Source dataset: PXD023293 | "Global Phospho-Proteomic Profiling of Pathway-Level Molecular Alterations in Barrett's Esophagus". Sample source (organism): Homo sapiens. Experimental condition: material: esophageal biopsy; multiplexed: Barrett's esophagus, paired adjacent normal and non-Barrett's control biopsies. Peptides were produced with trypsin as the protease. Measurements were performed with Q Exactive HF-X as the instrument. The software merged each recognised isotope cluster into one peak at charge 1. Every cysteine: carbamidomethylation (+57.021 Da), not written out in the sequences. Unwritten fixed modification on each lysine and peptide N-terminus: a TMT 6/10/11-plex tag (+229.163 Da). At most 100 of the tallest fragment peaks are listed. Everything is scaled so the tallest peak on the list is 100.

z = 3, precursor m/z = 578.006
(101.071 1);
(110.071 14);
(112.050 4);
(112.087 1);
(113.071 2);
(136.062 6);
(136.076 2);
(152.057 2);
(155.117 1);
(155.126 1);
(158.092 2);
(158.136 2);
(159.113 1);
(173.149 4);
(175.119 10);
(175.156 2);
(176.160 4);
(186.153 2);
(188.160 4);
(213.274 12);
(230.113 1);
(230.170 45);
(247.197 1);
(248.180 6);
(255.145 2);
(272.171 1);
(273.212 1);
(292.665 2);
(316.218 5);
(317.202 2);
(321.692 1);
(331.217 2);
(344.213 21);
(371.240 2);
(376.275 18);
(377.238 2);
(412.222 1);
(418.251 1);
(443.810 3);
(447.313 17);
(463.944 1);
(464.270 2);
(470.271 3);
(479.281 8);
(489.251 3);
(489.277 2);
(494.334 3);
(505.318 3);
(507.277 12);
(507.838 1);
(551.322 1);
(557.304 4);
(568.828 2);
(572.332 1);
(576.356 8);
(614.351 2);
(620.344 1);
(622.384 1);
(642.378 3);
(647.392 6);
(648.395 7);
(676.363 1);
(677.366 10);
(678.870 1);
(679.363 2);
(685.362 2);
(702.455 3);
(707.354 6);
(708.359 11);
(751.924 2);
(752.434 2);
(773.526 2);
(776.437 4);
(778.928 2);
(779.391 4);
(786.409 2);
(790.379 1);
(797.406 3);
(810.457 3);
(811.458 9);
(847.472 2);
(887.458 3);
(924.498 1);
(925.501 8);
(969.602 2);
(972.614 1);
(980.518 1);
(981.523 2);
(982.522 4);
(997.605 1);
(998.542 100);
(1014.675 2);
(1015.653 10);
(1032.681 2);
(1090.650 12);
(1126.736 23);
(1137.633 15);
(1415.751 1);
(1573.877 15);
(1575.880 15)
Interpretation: SGDKMIHEK (90%)
Molecular formula: C67[13C]12H133N16[15N]3O21S
Calculated monoisotopic mass: 1730.9958 Da
Matched intensity: 17%
Bonds covered: 6 of 8
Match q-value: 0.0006
Stretches of unproven order: G2-D3, K4-M5
Peak labels:
  110.071 imm. H
  230.170 intact tag
  317.202 b1+
  321.692 y3++
  376.275 y1+
  489.251 b3+
  489.277 b5++
  505.318 y2+
  572.332 precursor-NH3+++
  614.351 b7++
  622.384 y6++
  642.378 y3+
  678.870 b8++